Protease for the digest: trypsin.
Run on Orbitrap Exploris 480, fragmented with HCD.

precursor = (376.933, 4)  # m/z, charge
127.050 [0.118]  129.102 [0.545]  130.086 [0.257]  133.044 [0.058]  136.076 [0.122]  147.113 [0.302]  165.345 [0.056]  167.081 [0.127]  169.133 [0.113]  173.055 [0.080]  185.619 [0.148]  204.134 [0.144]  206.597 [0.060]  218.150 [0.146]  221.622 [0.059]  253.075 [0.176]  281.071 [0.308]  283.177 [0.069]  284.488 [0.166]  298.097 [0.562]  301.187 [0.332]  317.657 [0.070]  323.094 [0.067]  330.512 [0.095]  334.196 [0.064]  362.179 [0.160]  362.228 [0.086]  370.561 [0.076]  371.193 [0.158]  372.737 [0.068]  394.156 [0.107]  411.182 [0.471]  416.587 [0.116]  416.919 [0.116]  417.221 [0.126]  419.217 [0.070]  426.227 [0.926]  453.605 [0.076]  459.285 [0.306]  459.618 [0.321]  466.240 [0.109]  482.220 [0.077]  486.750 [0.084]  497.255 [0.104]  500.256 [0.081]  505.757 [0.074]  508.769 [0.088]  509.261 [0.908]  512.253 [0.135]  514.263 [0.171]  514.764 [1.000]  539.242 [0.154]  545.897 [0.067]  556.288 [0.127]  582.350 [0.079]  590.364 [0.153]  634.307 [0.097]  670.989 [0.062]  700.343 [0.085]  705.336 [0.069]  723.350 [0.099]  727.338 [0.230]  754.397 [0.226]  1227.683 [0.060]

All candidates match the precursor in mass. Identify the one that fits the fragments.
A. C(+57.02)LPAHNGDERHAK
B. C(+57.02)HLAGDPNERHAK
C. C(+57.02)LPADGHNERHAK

Result: B, C(+57.02)HLAGDPNERHAK. b and y ions matched to peaks: 2 for A, 10 for B and 3 for C.

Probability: 99%
Assigned peaks: 129.102 y1-H2O, 130.086 y1-NH3, 133.044 a1, 147.113 y1, 218.150 y2, 284.488 y7+++, 298.097 b2, 411.182 b3, 417.221 y7-H2O++, 426.227 y7++, 482.220 b4, 512.253 y9++, 539.242 b5, 634.307 int PNERH, 754.397 y6